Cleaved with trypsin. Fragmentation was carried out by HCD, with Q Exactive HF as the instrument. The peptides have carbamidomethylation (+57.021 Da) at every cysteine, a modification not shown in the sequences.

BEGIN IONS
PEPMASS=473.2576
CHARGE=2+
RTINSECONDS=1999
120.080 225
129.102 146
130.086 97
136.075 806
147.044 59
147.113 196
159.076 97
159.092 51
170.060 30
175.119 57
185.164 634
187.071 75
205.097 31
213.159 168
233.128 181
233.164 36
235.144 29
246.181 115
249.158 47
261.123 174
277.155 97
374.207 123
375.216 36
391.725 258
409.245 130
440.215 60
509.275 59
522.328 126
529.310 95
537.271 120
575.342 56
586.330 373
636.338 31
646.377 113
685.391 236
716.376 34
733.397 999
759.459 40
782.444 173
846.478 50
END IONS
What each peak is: 129.102 -> y1-H2O | 130.086 -> y1-NH3 | 136.075 -> imm. Y | 147.113 -> y1 | 233.128 -> a2 | 246.181 -> y2 | 249.158 -> int. YI-CO | 261.123 -> b2 | 277.155 -> int. YI | 374.207 -> int. PYI | 391.725 -> y6++ | 409.245 -> y3 | 440.215 -> int. YIY | 509.275 -> a4 | 522.328 -> y4 | 537.271 -> b4 | 636.338 -> int. PYIYV | 685.391 -> y5 | 782.444 -> y6
Best match: YPYIYVK (near certain)
Elemental formula: C49H68N8O11; Calculated monoisotopic mass: 944.5008 Da; Error: -0.1 ppm; Bonds covered: 6 of 6; Measured neutral mass: 944.501 Da; Order not fixed by the main ion series: none